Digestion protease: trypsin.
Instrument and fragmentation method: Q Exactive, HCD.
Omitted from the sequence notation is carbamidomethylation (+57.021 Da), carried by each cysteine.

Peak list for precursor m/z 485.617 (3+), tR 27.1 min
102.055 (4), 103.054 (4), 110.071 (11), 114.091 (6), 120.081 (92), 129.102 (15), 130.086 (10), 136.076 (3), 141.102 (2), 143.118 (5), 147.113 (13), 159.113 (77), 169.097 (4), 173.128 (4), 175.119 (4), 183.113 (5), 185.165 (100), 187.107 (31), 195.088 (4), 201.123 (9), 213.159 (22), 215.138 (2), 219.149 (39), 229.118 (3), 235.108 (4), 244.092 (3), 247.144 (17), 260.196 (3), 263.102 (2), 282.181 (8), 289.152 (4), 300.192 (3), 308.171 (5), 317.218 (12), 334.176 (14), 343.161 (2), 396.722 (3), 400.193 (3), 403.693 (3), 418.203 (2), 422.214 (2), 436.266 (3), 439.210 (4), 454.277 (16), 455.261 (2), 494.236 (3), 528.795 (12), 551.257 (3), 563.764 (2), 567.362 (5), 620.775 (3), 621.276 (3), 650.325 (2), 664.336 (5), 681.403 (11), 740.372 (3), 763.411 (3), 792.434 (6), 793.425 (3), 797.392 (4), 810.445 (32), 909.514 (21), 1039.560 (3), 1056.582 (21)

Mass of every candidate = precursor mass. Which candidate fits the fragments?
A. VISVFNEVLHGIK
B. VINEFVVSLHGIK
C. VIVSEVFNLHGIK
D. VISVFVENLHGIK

D

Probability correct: 99%
Labelled peaks:
m/z 147.113: y1
m/z 260.196: y2
m/z 317.218: y3
m/z 159.113: y3++
m/z 454.277: y4
m/z 567.362: y5
m/z 681.403: y6
m/z 810.445: y7
m/z 909.514: y8
m/z 455.261: y8++
m/z 1056.582: y9
m/z 528.795: y9++
m/z 213.159: b2
m/z 300.192: b3
m/z 129.102: y1-H2O
m/z 130.086: y1-NH3
m/z 436.266: y4-H2O
m/z 792.434: y7-H2O
m/z 793.425: y7-NH3
m/z 396.722: y7-H2O++
m/z 1039.560: y9-NH3
m/z 282.181: b3-H2O
m/z 185.165: a2
m/z 169.097: internal SV-H2O
m/z 173.128: internal IS-CO
m/z 183.113: internal IS-H2O
m/z 187.107: internal SV
m/z 195.088: internal HG
m/z 201.123: internal IS
m/z 219.149: internal VF-CO
m/z 229.118: internal VE
m/z 244.092: internal EN
m/z 247.144: internal VF
m/z 308.171: internal LHG
m/z 334.176: internal SVF
m/z 343.161: internal VEN
m/z 422.214: internal NLHG
m/z 494.236: internal ENLH
m/z 102.055: imm(E)
m/z 110.071: imm(H)
m/z 120.081: imm(F)